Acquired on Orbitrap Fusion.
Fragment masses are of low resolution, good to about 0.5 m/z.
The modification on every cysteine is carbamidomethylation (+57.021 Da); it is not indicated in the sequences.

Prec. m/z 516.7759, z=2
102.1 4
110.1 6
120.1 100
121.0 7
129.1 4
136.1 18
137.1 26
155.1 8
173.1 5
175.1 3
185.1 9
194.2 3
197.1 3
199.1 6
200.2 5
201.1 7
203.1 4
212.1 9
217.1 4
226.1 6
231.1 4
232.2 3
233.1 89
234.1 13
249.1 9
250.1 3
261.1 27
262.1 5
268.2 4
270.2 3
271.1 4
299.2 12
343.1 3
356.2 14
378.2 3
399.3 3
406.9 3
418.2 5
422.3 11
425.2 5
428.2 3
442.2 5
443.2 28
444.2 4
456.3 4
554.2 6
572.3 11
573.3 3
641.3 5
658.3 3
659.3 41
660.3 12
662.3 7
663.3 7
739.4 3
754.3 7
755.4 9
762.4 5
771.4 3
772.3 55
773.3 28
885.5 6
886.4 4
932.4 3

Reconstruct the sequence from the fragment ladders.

The precursor m/z of 516.7759 at charge 2+ translates to a neutral mass of 1031.537 Da.

y ions, from the C-terminus, starting at water plus a proton (19.018):
y(n) 155.1: +136.1 = an unassigned stretch
y(n) 212.1: +57.0 = G
y(n) 299.2: +87.1 = S
y(n) 572.3: +273.1 = tentatively C(+57.02) + L/I, or S + W, order unknown
y(n) 659.3: +87.0 = S
y(n) 772.3: +113.0 = L/I
y(n) 885.5: +113.2 = L/I
Between the last y ion and the whole peptide (MH+): 147.0 = F

Result: FLLS(273.1 Da)SG(136.1 Da), incomplete where a mass is shown. Each L may be isoleucine.

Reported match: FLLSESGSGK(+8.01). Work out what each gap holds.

273.1 = ESG (calculated 273.096)
136.1 = K(+8.01) (calculated 136.109)
The whole peptide comes to 1031.538 Da, against 1031.537 measured.

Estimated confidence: 0.99
Fragment ions:
ion	m/z
y1-H2O	137.1
y1	155.1
y2-H2O	194.2
y2	212.1
a2	233.1
b2	261.1
y3	299.2
y4 or b3-H2O	356.2
y5-H2O	425.2
y5 or b4-H2O	443.2
y6-H2O	554.2
y6	572.3
y6 iso1	573.3
y7-H2O	641.3
y7	659.3
y7 iso1	660.3
y8-H2O	754.3
y8-NH3	755.4
y8	772.3
y8 iso1	773.3
y9	885.5
y9 iso1	886.4